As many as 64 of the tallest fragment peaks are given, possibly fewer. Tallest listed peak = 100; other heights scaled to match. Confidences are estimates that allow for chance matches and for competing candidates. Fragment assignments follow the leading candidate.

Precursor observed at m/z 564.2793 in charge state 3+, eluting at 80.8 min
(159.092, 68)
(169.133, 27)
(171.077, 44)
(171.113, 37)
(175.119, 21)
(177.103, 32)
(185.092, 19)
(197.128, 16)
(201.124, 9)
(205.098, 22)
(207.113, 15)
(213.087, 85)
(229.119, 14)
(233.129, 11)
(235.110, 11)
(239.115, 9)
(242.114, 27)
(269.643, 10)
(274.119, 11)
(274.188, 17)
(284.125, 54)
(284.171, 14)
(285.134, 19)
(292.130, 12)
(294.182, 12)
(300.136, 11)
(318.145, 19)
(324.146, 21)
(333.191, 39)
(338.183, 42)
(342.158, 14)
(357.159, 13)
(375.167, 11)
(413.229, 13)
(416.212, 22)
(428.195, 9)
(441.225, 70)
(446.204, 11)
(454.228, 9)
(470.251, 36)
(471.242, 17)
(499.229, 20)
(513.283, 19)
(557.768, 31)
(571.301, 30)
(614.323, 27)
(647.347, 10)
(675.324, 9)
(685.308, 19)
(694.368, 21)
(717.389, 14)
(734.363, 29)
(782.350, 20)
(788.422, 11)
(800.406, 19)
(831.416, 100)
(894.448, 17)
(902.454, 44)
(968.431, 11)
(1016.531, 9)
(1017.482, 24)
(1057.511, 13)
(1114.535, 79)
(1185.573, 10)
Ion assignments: y2 +WK (333.19) | y3 +H (470.25) | y4 +T (571.30) | y5 +Y (734.36) | y6 +P (831.42) | y6(2+) (416.21) | y7 +A (902.45) | y8 +D (1017.48) | y9 +P (1114.54) | y9(2+) (557.77) | y10 +A (1185.57) | b2 +LG (171.11) | int. GFS-H2O (274.12) | int. APD (284.13) | int. GFS (292.13) | int. PYTH (499.23) | int. PYTHW (685.31) | W immonium (159.09)
Potential peptides: {"LGFSTAPDAPYTHWK": "99%"}
Modifications: none; Formula: C80H111N19O22; Calculated monoisotopic mass: 1689.8151 Da; Precursor mass error: +0.6 ppm; Intensity explained: 43%; Bonds covered: 10 of 14; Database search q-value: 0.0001; Source protein: type I protein arginine methyltransferase (A0A8R2ALF4); Order not fixed by the main ion series: L1-G2, F3-T5, W14-K15

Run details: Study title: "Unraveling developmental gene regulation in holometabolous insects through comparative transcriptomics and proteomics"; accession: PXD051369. Organism of origin: Bombyx mori. Conditions of this sample: material: whole animal; time: egg, freshly laid (white); stage: egg. Digestion protease: trypsin. Instrument and fragmentation method: Orbitrap Exploris 480, HCD.